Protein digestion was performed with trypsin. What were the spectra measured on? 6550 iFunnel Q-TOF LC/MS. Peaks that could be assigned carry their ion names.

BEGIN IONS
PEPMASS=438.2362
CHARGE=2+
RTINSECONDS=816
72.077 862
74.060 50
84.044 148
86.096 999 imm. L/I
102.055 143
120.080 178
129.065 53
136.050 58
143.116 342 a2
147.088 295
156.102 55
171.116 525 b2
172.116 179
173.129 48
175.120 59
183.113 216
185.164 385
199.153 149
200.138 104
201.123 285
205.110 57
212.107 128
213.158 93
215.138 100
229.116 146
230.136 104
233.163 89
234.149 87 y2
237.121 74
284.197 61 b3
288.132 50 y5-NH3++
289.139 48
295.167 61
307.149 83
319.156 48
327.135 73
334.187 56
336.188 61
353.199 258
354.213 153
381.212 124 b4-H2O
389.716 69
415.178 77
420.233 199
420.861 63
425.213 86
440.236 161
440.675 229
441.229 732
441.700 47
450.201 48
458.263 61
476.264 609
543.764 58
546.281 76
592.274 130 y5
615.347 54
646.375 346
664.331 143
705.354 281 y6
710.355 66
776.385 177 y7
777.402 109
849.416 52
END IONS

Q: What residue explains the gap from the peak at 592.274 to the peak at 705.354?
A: Gap of 113.080 observed, consistent with residue mass 113.084 for leucine or isoleucine (L/I).

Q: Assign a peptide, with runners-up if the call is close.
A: VAIDGWSK - fairly confident

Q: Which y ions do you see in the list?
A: y2, y5, y6 and y7.

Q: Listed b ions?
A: b2 and b3.

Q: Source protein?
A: 1-(5-phosphoribosyl)-5-[(5-phosphoribosylamino)methylideneamino] imidazole-4-carboxamide isomerase (hisA, G4SUF3), residues 136 to 143.

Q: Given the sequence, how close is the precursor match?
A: The expected m/z is 438.2347, making the error +3.4 ppm.